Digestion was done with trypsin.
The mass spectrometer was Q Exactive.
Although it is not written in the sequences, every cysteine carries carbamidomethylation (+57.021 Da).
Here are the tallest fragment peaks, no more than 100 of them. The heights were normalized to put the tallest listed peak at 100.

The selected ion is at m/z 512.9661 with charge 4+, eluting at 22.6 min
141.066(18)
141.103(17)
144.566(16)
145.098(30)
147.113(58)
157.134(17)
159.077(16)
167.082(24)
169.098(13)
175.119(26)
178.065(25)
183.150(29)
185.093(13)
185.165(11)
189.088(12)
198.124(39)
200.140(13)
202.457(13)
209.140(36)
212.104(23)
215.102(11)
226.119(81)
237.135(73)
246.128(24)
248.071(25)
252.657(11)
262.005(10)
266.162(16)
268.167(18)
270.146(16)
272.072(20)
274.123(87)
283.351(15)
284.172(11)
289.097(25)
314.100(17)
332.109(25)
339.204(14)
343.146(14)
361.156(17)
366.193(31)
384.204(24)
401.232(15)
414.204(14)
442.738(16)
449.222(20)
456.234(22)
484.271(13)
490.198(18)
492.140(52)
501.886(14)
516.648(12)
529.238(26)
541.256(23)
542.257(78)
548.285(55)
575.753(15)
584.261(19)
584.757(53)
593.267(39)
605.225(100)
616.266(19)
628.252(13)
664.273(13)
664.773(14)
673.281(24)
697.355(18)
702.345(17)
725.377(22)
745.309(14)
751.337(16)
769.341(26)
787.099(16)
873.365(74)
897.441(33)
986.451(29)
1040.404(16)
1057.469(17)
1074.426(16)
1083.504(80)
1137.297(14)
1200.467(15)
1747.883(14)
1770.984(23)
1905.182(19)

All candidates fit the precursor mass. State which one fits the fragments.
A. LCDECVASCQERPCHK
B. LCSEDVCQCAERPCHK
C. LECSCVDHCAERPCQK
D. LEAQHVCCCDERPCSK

Answer: B

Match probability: 99%
Fragment matches:
y1: 147.113
a2: 246.128
y2-H2O: 266.162
b2: 274.123
y2: 284.172
internal SED-H2O: 314.100
internal SED: 332.109
b3-H2O: 343.146
b3: 361.156
y7²⁺: 449.222
b4: 490.198
internal CSED: 492.140
y8²⁺: 529.238
y4: 541.256
y9-H2O²⁺: 584.261
y9-NH3²⁺: 584.757
y9²⁺: 593.267
b5: 605.225
y10-H2O²⁺: 664.273
y10-NH3²⁺: 664.773
y10²⁺: 673.281
y5: 697.355
y7: 897.441
y8: 1057.469